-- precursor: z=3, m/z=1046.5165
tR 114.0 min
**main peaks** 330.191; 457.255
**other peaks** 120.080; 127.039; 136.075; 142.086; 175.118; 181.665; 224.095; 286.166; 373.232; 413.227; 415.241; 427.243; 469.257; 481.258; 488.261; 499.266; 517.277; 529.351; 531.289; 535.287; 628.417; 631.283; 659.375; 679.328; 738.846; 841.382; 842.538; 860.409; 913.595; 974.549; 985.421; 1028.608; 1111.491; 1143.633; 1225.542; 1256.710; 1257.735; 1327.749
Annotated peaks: 120.080 -> imm. F, 175.118 -> y1, 529.351 -> y4, 628.417 -> y5, 842.538 -> y7, 913.595 -> y8, 1028.608 -> y9, 1111.491 -> b10, 1143.633 -> y10, 1225.542 -> b12, 1256.710 -> y11, 1327.749 -> y12
Proposed sequence: GSAFFFHTTDGGPTAGC(cam)VAIDDATLVQIIR
Assignment confidence: 90%
Modified residues: carbamidomethylation on C17; Molecular formula: C139H213N37O44S; Monoisotopic mass: 3136.5288 Da; Intensity explained: 17%; Source protein: Possible conserved exported protein (Rv0309, O07236); Protein positions: 177-206; Taxon: Mycobacterium tuberculosis; Measured neutral mass: 3136.528 Da; Order taken from the database: G1-D10, P13-V18, T24-L25, Q27-I29

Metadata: Biological source: Mycobacterium tuberculosis H37Rv. Digestion of the proteins employed trypsin. MS used: Orbitrap Eclipse.